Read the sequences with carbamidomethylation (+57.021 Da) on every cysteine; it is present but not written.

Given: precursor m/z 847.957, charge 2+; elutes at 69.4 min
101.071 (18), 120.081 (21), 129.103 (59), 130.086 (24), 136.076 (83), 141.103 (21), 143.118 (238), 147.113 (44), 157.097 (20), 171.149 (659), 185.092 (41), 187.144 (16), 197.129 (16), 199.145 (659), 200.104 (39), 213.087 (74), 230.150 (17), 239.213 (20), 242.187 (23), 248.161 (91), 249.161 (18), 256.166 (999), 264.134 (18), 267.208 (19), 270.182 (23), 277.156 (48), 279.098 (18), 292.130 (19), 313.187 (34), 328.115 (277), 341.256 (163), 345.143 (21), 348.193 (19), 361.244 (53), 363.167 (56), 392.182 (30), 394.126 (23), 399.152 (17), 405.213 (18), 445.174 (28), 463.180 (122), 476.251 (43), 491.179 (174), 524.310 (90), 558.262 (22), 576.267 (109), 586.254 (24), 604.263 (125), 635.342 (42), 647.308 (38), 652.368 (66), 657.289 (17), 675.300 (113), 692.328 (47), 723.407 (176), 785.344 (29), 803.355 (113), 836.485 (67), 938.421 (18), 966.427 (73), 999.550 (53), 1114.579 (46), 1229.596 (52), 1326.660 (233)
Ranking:
  VVGIPDDYLAQYLTK, 99%
Modified residues: none | Explained intensity: 80% | Cleavages seen: 13 of 14 | Source protein: protein-glutamate O-methyltransferase (HMPREF9195_01479, A0AA87NST8) | Position in protein: 162-176
Fragment matches: 147.113 -> y1 | 248.161 -> y2 | 361.244 -> y3 | 524.310 -> y4 | 652.368 -> y5 | 723.407 -> y6 | 836.485 -> y7 | 999.550 -> y8 | 1114.579 -> y9 | 1229.596 -> y10 | 1326.660 -> y11 | 199.145 -> b2 | 256.166 -> b3 | 129.103 -> y1-H2O | 130.086 -> y1-NH3 | 230.150 -> y2-H2O | 635.342 -> y5-NH3 | 171.149 -> a2 | 157.097 -> internal VG | 185.092 -> internal PD-CO | 200.104 -> internal AQ | 213.087 -> internal PD | 249.161 -> internal YL-CO | 264.134 -> internal QY-CO | 270.182 -> internal VGI | 277.156 -> internal YL | 279.098 -> internal DY | 292.130 -> internal QY | 313.187 -> internal LAQ | 328.115 -> internal PDD | 348.193 -> internal YLA | 363.167 -> internal AQY | 392.182 -> internal DYL | 394.126 -> internal DDY | 405.213 -> internal QYL | 476.251 -> internal YLAQ | 491.179 -> internal PDDY | 604.263 -> internal PDDYL | 675.300 -> internal PDDYLA | 101.071 -> imm(Q) | 136.076 -> imm(Y)

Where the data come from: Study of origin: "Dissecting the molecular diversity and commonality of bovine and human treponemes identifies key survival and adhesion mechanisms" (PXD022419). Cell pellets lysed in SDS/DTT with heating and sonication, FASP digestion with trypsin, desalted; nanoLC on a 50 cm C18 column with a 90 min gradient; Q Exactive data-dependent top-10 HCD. Digestion protease: trypsin. The spectra were recorded on Q Exactive.